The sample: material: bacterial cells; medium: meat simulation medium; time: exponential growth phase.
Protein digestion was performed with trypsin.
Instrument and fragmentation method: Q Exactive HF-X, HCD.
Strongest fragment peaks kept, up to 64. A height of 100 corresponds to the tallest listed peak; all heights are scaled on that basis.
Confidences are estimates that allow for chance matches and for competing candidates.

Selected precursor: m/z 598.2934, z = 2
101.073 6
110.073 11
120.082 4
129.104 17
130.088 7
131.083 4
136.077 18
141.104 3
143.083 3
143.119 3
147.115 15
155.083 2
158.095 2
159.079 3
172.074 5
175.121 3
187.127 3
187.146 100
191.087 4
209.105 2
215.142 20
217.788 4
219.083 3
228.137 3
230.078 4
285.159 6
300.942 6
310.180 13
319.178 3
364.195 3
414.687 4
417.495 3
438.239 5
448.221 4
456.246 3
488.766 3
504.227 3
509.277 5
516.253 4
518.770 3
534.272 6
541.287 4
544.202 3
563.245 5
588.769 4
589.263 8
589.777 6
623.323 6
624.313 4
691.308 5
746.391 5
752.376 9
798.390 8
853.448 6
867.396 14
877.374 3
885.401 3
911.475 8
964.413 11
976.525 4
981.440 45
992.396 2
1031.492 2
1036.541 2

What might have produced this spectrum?
TLNDENAQYK [confident]

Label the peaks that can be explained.
y1 (147.115); y2 (310.180); y3 (438.239); y4 (509.277); y5 (623.323); y7 (867.396); y8 (981.440); b2 (215.142); y1-H2O (129.104); y1-NH3 (130.088); y8-NH3 (964.413); a2 (187.146); precursor-NH3++ (589.777); LN internal (228.137); ND internal (230.078); Q immonium (101.073); Y immonium (136.077)

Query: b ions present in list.
b2.

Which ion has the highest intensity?
m/z 187.146 is a2: the first 2 residues (TL), charge 1+, minus CO.

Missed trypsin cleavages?
It has none.

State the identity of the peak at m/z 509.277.
The peak at m/z 509.277 is the ion y4, which here means the last 4 residues (AQYK), charge 1+.